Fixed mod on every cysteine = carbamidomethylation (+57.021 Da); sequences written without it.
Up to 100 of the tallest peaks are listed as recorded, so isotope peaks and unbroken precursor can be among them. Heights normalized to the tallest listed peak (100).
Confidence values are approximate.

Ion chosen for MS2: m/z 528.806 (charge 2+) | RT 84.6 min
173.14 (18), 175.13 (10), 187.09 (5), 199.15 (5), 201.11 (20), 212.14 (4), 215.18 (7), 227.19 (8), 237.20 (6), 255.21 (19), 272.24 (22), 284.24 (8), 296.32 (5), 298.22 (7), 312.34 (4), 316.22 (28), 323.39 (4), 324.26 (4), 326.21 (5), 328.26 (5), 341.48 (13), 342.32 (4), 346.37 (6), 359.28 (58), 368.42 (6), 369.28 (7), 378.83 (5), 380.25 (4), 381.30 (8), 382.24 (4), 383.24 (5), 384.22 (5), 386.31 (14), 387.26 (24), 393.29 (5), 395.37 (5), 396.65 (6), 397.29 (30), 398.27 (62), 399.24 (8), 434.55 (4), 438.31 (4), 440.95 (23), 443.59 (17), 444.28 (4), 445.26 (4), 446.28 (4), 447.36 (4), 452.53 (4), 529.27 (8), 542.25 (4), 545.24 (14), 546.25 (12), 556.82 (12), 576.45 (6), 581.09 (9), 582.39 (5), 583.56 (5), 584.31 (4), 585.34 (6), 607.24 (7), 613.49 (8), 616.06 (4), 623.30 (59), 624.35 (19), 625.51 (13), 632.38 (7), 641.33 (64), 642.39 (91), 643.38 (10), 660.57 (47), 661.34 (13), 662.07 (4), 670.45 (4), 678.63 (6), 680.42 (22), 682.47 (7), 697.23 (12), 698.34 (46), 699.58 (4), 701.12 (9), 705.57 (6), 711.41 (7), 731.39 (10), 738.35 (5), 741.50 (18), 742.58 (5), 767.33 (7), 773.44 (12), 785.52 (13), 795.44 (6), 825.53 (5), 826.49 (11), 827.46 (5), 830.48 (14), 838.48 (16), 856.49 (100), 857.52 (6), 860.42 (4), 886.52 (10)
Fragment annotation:
- y_1, 175.13
- y_2, 272.24
- y_3, 359.28
- y_6, 642.39
- y_7, 741.50
- y_8, 856.49
- b_2, 201.11
- b_3, 316.22
- b_6, 641.33
- b_7, 698.34
- b_8, 785.52
- y_2-NH3, 255.21
- y_8-H2O, 838.48
- b_3-H2O, 298.22
- b_4-H2O, 397.29
- b_6-H2O, 623.30
- b_7-H2O, 680.42
- a_2, 173.14
- a_4, 387.26
- b_6-H2O M+1, 624.35
- y_6 M+1, 643.38
- y_7 M+1, 742.58
- y_8 M+1, 857.52
Peptide: TVDVLIGSPR (confidence 99%)
Elemental formula: C46H81N13O15
Calculated monoisotopic mass: 1055.5975 Da
Explained intensity: 52%

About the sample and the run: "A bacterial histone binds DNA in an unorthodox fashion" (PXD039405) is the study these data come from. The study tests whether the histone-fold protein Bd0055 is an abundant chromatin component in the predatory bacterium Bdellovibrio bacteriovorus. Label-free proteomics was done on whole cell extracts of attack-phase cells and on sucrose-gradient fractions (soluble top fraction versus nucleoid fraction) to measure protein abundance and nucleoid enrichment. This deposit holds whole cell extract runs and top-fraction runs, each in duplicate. Conditions of this sample: organism: Bdellovibrio bacteriovorus; material: cells; extract: sucrose gradient top fraction (soluble cytosolic proteins); method: LTQ Orbitrap Velos, CID, 120 min stepped gradient. For digestion, trypsin was used. The technique used to fragment the peptides was CID. Fragments were measured at unit resolution, so match them within 0.5 m/z.